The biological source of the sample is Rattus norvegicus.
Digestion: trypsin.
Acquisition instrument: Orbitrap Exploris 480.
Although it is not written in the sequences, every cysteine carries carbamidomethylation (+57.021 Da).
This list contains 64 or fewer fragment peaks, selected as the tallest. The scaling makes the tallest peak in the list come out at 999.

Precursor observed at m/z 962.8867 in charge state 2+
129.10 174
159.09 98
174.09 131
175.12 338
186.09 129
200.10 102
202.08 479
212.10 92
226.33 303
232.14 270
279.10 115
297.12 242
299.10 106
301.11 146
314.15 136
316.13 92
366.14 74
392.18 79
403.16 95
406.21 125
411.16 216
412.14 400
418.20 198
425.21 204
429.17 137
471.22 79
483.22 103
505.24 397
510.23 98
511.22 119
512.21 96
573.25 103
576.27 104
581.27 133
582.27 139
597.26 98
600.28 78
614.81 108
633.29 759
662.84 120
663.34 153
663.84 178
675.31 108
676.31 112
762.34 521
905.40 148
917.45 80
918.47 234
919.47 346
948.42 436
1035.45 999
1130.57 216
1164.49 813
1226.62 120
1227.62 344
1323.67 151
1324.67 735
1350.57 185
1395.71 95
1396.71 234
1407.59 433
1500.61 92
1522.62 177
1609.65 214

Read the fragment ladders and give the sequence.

Precursor m/z = 962.8867, charge = 2+, neutral mass = 1923.759 Da.

y series (read from the C-terminus; start 19.018, water plus a proton):
y1 175.12: +156.10 = R
y2 232.14: +57.02 = G
y? 418.20: +186.06 = possibly W, or A + D, or E + G
y? 505.24: +87.04 = S
y? 576.27: +71.03 = A
y? 633.29: +57.02 = G
y? 762.34: +129.05 = E
y? 948.42: +186.08 = W
y? 1035.45: +87.03 = S
y? 1164.49: +129.04 = E
y? 1350.57: +186.08 = W
y? 1407.59: +57.02 = G
y? 1522.62: +115.03 = D
y? 1609.65: +87.03 = S
Remainder from the last y ion to MH+: 315.12 = possibly E + W

For the b series, read from the N-terminus and start from a proton (1.007):
b2 202.08: +201.07 = possibly N + S
b3 316.13: +114.05 = N
b4 403.16: +87.03 = S

These steps get as far as [201.07]NSDGWESWEGAS[186.06]GR, leaving the gaps open.

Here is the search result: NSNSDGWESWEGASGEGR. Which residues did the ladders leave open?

The gap of 201.07 is NS, calculated 201.075.
The gap of 186.06 is GE, calculated 186.064.
Calculated mass 1923.762 Da; observed 1923.759 Da.

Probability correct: 99%
Peak identities: 159.09 = imm W, 174.09 = a2, 175.12 = y1, 202.08 = b2, 232.14 = y2, 299.10 = b3-NH3, 316.13 = b3, 403.16 = b4, 418.20 = y4, 505.24 = y5, 576.27 = y6, 633.29 = y7, 762.34 = y8, 948.42 = y9, 1035.45 = y10, 1164.49 = y11, 1350.57 = y12, 1407.59 = y13, 1522.62 = y14, 1609.65 = y15
Probable co-eluting peptide: QGQDVAPPPNPGDQIFNK/2 at m/z 961.47, with 186.09 = b2, 314.15 = b3, 429.17 = b4, 918.47 = y8, 1226.62 = y11, 1323.67 = y12